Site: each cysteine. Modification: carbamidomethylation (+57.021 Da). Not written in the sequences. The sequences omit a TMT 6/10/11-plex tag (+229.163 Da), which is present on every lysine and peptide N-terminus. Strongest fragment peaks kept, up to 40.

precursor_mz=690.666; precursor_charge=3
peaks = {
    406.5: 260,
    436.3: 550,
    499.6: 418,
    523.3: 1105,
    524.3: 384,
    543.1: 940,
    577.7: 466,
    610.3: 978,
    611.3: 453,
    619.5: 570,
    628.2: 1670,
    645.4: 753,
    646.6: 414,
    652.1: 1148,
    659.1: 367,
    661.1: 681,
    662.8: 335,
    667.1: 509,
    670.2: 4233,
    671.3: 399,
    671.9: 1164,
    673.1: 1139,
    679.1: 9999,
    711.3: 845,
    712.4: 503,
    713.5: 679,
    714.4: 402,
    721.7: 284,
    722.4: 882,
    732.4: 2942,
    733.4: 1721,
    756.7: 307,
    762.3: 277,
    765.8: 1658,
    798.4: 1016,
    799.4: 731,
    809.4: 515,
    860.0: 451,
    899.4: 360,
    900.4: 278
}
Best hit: NMGLSPPASSTSTSSTCR
Conf.: 0.90
Modified residues: only the fixed ones
Elemental formula: C79[13C]4H141N24[15N]O32S2
Calculated mass: 2068.9720 Da
Explained intensity: 41%
Cleavages seen: 9 of 17
Protein: Chromobox protein homolog 8 (CBX8, Q9HC52)
Observed mass: 2068.976 Da
Residues the ladder does not order: N1-L4, P6-S9, T16-R18
Ion assignments: 436.3 -> y3, 523.3 -> y4, 524.3 -> y4 13C, 543.1 -> b9 2+, 610.3 -> y5, 611.3 -> y5 13C, 645.4 -> b4, 670.2 -> y13 2+, 711.3 -> y6, 712.4 -> y6 13C, 713.5 -> y14 2+, 732.4 -> b5, 733.4 -> b5 13C, 798.4 -> y7, 899.4 -> y8

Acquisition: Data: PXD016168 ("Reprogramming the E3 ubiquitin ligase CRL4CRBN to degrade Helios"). organism=Homo sapiens. Proteolytic enzyme: trypsin. MS/MS on Orbitrap Fusion Lumos, fragmentation by CID. Expect fragment mass errors of up to 0.5 m/z.